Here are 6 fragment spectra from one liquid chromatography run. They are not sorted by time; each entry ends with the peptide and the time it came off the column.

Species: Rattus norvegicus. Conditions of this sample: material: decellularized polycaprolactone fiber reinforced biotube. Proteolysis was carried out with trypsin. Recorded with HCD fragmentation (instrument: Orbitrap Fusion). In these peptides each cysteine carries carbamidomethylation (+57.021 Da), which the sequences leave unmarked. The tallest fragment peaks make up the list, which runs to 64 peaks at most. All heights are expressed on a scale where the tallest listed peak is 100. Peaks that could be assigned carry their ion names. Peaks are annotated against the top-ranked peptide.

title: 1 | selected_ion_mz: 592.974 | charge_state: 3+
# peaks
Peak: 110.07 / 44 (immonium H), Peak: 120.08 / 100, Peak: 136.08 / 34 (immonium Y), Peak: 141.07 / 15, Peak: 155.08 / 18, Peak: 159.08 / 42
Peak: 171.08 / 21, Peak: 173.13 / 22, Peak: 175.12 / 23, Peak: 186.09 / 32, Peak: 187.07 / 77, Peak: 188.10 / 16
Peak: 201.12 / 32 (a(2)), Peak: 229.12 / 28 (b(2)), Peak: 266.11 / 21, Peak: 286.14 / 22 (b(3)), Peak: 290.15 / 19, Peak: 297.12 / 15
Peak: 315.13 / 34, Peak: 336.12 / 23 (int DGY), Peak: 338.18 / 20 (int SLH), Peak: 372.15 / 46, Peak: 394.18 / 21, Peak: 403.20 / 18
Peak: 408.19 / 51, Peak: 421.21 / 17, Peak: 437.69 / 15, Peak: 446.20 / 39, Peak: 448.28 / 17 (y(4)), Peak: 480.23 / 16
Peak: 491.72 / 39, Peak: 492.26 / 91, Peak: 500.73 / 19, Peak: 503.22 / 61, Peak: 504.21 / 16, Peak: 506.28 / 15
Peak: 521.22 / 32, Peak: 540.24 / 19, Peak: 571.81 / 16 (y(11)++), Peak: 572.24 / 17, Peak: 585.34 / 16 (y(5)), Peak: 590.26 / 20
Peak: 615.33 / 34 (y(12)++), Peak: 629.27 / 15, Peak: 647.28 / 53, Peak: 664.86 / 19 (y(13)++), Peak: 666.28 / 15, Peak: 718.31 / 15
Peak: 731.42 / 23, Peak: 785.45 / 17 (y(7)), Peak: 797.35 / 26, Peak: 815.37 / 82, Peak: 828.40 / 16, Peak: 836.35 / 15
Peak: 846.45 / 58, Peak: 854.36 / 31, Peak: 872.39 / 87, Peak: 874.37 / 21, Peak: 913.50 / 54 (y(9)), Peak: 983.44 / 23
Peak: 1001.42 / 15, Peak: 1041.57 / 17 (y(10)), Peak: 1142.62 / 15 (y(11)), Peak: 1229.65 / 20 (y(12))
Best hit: LDGYVSTQGASLHSLTK 99%
Retention time: 39.6 min

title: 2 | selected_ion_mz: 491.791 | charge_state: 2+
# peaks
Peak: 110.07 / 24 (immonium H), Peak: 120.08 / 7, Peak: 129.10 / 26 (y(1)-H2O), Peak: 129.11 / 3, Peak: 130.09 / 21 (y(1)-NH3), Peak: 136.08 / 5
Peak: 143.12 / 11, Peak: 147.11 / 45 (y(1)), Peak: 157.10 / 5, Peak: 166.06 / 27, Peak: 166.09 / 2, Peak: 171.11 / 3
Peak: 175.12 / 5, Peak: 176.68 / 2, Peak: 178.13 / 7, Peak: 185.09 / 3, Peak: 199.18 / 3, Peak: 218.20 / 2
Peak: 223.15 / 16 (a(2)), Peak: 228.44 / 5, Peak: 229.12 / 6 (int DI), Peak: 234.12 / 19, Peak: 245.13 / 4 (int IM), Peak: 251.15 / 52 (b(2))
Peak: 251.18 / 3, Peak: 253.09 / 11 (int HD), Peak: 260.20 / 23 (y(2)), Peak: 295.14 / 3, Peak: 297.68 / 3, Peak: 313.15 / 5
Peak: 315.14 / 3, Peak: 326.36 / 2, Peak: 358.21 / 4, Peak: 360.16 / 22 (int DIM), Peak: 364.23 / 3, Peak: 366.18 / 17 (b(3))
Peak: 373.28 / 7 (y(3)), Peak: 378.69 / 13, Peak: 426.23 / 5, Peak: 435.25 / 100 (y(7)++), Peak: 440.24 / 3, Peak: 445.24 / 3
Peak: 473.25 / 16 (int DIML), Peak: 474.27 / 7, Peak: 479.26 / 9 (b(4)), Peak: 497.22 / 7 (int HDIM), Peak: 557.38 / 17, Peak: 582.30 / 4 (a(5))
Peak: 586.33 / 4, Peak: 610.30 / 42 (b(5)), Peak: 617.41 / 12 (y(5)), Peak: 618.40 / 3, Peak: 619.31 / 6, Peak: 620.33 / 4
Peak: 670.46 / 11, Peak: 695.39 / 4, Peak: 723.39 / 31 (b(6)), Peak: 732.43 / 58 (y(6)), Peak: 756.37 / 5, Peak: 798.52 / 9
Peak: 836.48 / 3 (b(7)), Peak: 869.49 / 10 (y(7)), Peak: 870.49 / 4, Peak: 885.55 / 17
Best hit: LHDIMLLK 85% / IHDIMLLK 15%
Retention time: 75.0 min

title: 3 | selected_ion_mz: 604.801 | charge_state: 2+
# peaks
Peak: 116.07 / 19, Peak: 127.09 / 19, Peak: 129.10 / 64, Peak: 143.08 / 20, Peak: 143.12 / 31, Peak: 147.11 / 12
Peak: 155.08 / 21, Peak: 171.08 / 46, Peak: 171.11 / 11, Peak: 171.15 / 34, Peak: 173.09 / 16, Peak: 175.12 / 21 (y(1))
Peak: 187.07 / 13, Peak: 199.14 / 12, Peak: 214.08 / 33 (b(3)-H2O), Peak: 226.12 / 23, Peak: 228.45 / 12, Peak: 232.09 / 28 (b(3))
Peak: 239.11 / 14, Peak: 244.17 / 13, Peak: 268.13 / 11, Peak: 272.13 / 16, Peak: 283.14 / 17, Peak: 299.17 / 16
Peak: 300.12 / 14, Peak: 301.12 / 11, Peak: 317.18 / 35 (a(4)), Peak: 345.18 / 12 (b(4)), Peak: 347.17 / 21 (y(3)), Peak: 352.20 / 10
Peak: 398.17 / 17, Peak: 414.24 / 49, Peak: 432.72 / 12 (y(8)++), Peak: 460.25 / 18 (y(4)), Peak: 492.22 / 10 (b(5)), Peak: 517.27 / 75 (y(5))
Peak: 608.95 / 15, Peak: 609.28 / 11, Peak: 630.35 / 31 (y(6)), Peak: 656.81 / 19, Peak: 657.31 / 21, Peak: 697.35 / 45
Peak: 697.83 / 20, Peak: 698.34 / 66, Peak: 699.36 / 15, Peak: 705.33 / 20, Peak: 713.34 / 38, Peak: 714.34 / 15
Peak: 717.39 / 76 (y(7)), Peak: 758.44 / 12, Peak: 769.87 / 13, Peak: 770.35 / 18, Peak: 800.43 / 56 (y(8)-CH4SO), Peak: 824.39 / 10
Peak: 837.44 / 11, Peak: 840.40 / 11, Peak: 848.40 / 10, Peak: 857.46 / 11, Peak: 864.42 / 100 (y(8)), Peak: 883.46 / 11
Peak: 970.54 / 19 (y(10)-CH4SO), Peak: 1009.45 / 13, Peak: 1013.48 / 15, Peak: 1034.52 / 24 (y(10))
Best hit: SSGIM[Oxidation]SLGIGDR 99%
Retention time: 36.3 min

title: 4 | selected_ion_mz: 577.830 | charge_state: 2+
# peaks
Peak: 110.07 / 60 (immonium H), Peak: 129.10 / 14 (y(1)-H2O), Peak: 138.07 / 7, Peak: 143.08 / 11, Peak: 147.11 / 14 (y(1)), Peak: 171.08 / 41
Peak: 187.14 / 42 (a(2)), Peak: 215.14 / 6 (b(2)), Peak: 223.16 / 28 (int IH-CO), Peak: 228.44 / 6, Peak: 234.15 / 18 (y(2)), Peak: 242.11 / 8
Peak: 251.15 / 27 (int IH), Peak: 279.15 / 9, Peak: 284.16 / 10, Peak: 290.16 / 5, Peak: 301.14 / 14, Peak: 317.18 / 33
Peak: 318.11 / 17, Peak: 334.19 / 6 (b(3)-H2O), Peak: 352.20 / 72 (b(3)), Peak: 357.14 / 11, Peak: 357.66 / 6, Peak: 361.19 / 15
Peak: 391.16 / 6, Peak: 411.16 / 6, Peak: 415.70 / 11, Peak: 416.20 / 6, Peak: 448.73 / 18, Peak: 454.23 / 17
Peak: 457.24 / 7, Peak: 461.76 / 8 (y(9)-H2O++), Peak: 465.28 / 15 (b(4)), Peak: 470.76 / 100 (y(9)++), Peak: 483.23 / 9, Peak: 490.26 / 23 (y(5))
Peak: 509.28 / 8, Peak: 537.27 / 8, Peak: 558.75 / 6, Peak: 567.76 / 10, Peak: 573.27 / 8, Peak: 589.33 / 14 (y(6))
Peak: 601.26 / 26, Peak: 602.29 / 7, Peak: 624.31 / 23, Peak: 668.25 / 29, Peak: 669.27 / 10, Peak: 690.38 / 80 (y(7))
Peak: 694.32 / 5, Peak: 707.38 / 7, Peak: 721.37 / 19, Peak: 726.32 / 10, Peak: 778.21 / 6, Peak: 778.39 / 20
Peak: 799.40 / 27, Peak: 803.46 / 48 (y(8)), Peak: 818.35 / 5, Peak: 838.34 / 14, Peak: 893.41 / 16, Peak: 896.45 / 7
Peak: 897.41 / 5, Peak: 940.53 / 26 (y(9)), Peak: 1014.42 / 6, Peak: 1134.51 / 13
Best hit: TIHITVGAQSK 99%
Retention time: 15.4 min

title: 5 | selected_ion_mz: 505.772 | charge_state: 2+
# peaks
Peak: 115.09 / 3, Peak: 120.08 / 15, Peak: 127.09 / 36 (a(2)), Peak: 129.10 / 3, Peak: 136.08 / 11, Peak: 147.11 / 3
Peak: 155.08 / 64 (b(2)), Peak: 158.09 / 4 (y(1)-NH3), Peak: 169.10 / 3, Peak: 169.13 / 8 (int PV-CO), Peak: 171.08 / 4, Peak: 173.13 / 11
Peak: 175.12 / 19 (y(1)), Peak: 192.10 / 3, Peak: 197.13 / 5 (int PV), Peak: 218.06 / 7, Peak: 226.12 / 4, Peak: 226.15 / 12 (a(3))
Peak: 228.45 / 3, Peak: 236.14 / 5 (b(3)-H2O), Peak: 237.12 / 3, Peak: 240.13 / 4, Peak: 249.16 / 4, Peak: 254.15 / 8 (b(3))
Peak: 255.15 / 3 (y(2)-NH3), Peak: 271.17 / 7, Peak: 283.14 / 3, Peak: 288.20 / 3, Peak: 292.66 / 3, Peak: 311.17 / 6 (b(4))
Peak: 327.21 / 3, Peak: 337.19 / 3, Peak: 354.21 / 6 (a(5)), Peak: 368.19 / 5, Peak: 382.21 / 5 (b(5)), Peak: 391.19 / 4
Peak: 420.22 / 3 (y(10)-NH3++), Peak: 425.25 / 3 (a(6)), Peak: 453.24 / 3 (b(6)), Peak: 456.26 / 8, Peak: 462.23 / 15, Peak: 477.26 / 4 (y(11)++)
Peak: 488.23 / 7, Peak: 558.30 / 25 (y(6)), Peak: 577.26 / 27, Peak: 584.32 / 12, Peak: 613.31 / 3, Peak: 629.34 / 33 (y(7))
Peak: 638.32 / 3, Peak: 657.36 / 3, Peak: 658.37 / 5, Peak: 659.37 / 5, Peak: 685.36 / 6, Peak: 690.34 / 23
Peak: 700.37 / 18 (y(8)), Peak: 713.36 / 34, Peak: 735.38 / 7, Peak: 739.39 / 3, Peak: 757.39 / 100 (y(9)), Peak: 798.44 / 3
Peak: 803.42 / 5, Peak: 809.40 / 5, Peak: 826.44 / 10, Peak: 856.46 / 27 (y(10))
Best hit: GPVGAAGATGPR 99%
Retention time: 24.6 min

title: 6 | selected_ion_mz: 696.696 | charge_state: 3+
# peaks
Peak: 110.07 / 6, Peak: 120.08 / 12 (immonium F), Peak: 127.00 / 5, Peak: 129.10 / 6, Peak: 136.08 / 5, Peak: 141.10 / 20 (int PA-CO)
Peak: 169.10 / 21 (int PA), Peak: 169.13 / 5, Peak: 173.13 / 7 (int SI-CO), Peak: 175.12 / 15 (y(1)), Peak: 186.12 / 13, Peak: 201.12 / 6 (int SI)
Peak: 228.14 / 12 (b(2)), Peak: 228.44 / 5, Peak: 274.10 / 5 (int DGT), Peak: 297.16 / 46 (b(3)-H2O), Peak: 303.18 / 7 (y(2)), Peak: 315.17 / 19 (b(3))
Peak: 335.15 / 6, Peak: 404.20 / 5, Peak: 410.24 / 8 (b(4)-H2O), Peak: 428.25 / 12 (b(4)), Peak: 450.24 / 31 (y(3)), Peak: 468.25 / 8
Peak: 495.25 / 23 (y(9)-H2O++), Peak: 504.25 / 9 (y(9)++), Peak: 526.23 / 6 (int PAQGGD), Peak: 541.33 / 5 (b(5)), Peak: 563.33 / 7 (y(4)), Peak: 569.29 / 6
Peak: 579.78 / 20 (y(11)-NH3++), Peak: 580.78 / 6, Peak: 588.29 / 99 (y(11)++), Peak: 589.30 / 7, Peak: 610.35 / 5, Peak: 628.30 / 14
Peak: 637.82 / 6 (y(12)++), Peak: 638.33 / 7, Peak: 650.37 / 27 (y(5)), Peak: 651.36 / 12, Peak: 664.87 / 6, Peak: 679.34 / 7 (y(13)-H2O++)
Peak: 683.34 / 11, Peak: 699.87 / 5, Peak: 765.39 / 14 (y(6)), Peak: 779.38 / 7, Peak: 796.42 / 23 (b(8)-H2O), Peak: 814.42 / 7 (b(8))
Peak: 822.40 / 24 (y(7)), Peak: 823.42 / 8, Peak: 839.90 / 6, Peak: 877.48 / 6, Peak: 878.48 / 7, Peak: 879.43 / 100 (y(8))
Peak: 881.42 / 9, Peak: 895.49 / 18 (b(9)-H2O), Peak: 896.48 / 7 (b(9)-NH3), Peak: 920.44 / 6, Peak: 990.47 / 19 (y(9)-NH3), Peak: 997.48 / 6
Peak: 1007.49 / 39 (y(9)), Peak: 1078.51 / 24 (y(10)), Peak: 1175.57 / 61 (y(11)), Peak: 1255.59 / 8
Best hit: INSILDGTVPAQGGDSIFQR 99%
Retention time: 76.4 min